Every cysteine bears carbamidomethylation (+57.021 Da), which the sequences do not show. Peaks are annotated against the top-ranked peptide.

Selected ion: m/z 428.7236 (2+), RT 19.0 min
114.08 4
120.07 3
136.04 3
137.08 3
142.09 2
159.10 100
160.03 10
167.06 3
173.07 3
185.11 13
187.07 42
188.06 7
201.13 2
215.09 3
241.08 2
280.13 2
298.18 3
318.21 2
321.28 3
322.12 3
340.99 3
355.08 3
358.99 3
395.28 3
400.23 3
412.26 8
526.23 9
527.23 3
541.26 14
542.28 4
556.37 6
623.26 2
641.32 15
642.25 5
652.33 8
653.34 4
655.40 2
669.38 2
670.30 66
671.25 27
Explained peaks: a2 at 159.10; y1-H2O at 167.06; y1 at 185.11; b2 at 187.07; y2-H2O at 280.13; y3-NH3 at 395.28; y3 at 412.26; y4 at 541.26; y5-H2O at 652.33; y5 at 670.30; y5 iso1 at 671.25
Call: SVEENLR[Label:13C(6)15N(4)]
Chance of being right: 0.99
Alternatives: none found
Formula: C28[13C]6H59N7[15N]4O14
Theoretical neutral mass: 855.4326 Da
Matched intensity: 71%
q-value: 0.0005
Organism: Saccharomyces cerevisiae
Stretches of unproven order: S1-V2, N5-L6

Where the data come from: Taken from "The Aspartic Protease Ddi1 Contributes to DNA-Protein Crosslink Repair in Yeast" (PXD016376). Sample from Saccharomyces cerevisiae. Recorded for this sample: material: chromatin fraction. Enzyme: trypsin. Fragment spectra were generated by HCD and measured on Orbitrap Fusion. Fragment tolerance: 0.5 m/z.